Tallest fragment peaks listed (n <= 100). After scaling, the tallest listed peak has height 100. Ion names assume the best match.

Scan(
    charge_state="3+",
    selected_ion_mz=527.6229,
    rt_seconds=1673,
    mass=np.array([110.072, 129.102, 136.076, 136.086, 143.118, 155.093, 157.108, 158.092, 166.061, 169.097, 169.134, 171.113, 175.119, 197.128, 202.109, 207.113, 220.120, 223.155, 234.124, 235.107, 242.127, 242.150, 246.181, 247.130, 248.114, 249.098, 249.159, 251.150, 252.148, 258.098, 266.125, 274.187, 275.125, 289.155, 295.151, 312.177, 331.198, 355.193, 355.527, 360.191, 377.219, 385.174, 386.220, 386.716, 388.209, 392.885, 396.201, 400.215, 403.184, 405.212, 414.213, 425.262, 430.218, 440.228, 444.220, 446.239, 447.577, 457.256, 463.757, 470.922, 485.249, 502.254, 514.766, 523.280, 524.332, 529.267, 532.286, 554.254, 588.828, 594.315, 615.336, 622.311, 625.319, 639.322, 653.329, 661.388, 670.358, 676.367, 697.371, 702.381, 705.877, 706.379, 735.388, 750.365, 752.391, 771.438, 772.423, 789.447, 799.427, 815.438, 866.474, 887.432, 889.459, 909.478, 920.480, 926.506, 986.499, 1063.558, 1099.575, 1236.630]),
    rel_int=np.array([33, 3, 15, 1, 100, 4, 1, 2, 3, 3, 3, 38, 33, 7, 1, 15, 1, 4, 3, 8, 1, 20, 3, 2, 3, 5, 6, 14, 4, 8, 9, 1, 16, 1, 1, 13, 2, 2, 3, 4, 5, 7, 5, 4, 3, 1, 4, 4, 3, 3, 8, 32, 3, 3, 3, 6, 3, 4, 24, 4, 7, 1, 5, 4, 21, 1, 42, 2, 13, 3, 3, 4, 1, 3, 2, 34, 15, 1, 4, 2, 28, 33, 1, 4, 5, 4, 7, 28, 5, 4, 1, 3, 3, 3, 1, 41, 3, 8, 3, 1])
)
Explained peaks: 175.119 y1 +R, 312.177 y2 +H, 425.262 y3 +L, 524.332 y4 +V, 661.388 y5 +H, 331.198 y5^2+, 789.447 y6 +Q, 926.506 y7 +H, 463.757 y7^2+, 1063.558 y8 +H, 532.286 y8^2+, 588.828 y9^2+ +I, 670.358 y10^2+ +Y, 705.877 y11^2+ +A, 470.922 y11^3+, 171.113 b2 +GL, 242.150 b3 +A, 405.212 b4 +Y, 920.480 b8, 529.267 b9^2+ +H, 157.108 y1-18, 158.092 y1-17, 295.151 y2-17, 772.423 y6-17, 386.716 y6-17^2+, 909.478 y7-17, 697.371 y11-17^2+, 143.118 a2, 377.219 a4, 207.113 internal AY-28, 223.155 internal IH-28, 235.107 internal AY, 247.130 internal HH-28, 251.150 internal IH, 266.125 internal HQ, 275.125 internal HH, 388.209 internal IHH, 403.184 internal HHQ, 414.213 internal YIH, 485.249 internal AYIH, 502.254 internal HQHV, 110.072 imm H, 136.076 imm Y, 706.379 y11^2+ 13C
Interpretation: GLAYIHHQHVLHR (very high, 99%)
Modified residues: none
Chemical formula: C72H109N25O16
Theoretical neutral mass: 1579.8484 Da
Intensity explained: 79%
Backbone bonds with an ion: 11 of 12
Species: Homo sapiens
Measured neutral mass: 1579.847 Da
Order taken from the database: G1-L2

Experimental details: The analysed material came from Homo sapiens. Enzyme used for proteolysis: trypsin. Fragmentation | HCD.